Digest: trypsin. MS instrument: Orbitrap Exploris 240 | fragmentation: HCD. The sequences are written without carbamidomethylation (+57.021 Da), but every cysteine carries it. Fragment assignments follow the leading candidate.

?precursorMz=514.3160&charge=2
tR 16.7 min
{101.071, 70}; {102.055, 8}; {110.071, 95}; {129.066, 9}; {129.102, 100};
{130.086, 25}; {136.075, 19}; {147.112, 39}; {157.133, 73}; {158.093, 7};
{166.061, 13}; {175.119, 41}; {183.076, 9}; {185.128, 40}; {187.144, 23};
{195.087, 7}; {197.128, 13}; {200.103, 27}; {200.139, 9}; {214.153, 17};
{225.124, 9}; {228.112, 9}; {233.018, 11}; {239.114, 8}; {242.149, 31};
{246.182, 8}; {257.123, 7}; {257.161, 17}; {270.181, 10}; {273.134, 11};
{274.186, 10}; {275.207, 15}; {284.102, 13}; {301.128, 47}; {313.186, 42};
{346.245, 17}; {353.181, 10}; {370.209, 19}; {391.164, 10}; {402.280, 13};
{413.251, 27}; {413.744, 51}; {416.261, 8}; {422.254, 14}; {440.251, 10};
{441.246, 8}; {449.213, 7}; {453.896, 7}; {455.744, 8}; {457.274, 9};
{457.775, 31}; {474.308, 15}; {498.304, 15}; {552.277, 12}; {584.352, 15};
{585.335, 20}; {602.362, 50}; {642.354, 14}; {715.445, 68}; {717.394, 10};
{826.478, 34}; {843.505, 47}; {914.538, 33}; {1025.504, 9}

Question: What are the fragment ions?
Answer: 147.11 [y1], 275.21 [y2], 346.25 [y3], 474.31 [y4], 602.36 [y5], 715.45 [y6], 843.51 [y7], 422.25 [y7 2+], 914.54 [y8], 457.78 [y8 2+], 185.13 [b2], 313.19 [b3], 129.10 [y1-H2O], 130.09 [y1-NH3], 457.27 [y4-NH3], 585.34 [y5-NH3], 826.48 [y7-NH3], 413.74 [y7-NH3 2+], 157.13 [a2], 200.10 [AQ internal], 200.14 [AK internal], 214.15 [QI-CO internal], 242.15 [QI internal], 257.12 [QQ internal], 370.21 [QIQ internal], 441.25 [AQIQ internal], 101.07 [Imm-Q]

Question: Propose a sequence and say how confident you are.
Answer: LAQIQQAKK - very strong, 99%

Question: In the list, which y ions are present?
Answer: y1, y2, y3, y4, y5, y6, y7 and y8.